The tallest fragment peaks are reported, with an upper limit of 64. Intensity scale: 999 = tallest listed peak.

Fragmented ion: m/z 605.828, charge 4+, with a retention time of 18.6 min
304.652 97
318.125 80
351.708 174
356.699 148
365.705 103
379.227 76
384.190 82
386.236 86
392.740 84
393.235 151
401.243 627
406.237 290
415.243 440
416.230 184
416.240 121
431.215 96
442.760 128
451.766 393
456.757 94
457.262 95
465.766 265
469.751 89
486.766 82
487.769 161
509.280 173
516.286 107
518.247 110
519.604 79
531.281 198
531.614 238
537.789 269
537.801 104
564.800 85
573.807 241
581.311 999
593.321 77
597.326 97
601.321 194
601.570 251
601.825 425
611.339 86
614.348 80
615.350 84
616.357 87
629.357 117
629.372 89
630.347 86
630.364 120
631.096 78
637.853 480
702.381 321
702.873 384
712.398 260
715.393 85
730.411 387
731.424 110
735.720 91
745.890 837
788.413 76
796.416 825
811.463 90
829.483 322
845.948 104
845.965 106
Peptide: SKGKDITVTSELSTTQRLWNR (0.99)
PTMs: none
Elemental formula: C103H174N32O35
Monoisotopic mass: 2419.2819 Da
Explained intensity: 72%
Bonds covered: 11 of 20
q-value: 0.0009
Precursor neutral mass: 2419.283 Da
Peak assignments:
537.789	y8++
581.311	y9++
637.853	y10++
702.381	y11++
745.890	y12++
796.416	y13++
531.281	y13+++
845.948	y14++
735.720	y19+++
401.243	b4+
516.286	b5+
629.357	b6+
730.411	b7+
365.705	b7++
829.483	b8+
415.243	b8++
465.766	b9++
509.280	b10++
573.807	b11++
630.347	b12++
611.339	b6-H2O+
712.398	b7-H2O+
356.699	b7-H2O++
811.463	b8-H2O+
406.237	b8-H2O++
456.757	b9-H2O++
564.800	b11-H2O++
715.393	b14-H2O++
601.321	precursor-H2O++++
601.570	precursor-NH3++++
431.215	internal TSEL
457.262	b9-H2O++ isotope
531.614	y13+++ isotope
601.825	precursor-NH3++++ isotope

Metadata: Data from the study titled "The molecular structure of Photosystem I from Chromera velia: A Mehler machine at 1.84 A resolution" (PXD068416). Species: Chromera velia. Cryo-EM structural study of Photosystem I from the alga Chromera velia, which binds superoxide dismutases as subunits. Mass spectrometry of excised gel spots was used to identify proteins and examine N-glycosylation, including PNGase F deglycosylation of PsaS1. Gel spots excised, reduced (TCEP), alkylated (iodoacetamide), trypsin in-gel digestion; part of PsaS1 deglycosylated with PNGase F. EvoSep One, PepSep C18 15 cm, 44 min gradient, timsTOF SCP, DDA-PASEF. Conditions of this sample: extract: in-gel tryptic digest. Proteolysis: trypsin. The instrument in this experiment was timsTOF SCP.